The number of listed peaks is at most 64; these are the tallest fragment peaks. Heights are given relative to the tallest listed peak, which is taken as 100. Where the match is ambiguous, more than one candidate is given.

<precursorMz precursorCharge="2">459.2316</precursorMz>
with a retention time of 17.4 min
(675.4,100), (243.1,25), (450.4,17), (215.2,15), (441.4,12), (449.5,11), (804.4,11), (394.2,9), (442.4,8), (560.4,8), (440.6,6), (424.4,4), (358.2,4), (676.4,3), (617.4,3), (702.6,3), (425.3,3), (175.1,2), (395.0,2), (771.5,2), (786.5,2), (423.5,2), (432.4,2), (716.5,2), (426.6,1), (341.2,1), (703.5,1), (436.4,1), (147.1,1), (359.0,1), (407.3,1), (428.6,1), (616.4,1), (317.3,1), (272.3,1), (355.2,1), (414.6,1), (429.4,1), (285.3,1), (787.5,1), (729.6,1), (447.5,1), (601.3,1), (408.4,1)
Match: IEDGADAVK
Est. probability: 0.99
Molecular formula: C38H64N10O16
Matched intensity: 66%
Backbone bonds with an ion: 3 of 8
Observed mass: 916.449 Da
Residues whose order the peaks leave open: G4-K9
Peak assignments: 215.2 [a2], 243.1 [b2], 358.2 [b3], 359.0 [b3 M+1], 450.4 [precursor-H2O^2+], 560.4 [y6], 675.4 [y7], 676.4 [y7 M+1], 804.4 [y8]

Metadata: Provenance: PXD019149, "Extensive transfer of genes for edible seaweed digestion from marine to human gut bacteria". Sample species: Bacteroides thetaiotaomicron. Bacteroides thetaiotaomicron strain 3731 was grown on seaweed-derived carrageenan or galactose as the sole carbon source, in triplicate. Soluble, secreted and membrane proteomes were enriched and analysed by LC-MS/MS to find proteins used in seaweed polysaccharide degradation. Sample details: strain: 3731. Cleavage enzyme: trypsin. Acquisition details: instrument LTQ Orbitrap Classic, fragmentation CID. Fragment m/z values are accurate only to about 0.5.